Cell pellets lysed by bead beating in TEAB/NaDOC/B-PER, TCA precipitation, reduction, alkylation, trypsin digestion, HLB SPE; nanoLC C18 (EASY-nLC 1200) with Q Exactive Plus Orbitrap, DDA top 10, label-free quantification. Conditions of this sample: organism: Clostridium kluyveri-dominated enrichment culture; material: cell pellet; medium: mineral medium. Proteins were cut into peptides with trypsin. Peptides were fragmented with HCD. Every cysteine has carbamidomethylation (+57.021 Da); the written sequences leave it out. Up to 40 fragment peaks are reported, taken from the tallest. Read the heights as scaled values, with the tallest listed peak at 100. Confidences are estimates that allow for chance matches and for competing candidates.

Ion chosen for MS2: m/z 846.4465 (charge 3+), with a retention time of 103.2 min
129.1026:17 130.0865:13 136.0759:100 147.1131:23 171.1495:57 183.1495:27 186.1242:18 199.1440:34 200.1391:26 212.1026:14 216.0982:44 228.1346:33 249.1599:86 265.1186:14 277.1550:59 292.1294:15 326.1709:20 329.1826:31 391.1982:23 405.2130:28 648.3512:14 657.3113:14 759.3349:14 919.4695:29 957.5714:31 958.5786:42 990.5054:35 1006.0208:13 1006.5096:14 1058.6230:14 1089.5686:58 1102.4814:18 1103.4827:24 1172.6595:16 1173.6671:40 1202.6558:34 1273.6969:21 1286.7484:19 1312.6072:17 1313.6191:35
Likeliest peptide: VVTNLAESYSSLAIVAGVDKNCVK [good]
Modified residues: only the fixed ones
Chemical formula: C110H185N29O37S
Calculated monoisotopic mass: 2536.3207 Da
Interpreted peaks:
129.1026 17 y1-H2O
130.0865 13 y1-NH3
136.0759 100 imm. Y
147.1131 23 y1
171.1495 57 a2
183.1495 27 unknown
186.1242 18 unknown
199.1440 34 b2
200.1391 26 unknown
212.1026 14 unknown
216.0982 44 unknown
228.1346 33 internal VAG
249.1599 86 unknown
265.1186 14 unknown
277.1550 59 unknown
292.1294 15 unknown
326.1709 20 unknown
329.1826 31 internal TNL
391.1982 23 unknown
405.2130 28 unknown
648.3512 14 y5
657.3113 14 unknown
759.3349 14 unknown
919.4695 29 y8
957.5714 31 unknown
958.5786 42 unknown
990.5054 35 y9
1006.0208 13 y19(2+)
1006.5096 14 unknown
1058.6230 14 unknown
1089.5686 58 y10
1102.4814 18 unknown
1103.4827 24 unknown
1172.6595 16 unknown
1173.6671 40 unknown
1202.6558 34 y11
1273.6969 21 y12
1286.7484 19 unknown
1312.6072 17 unknown
1313.6191 35 unknown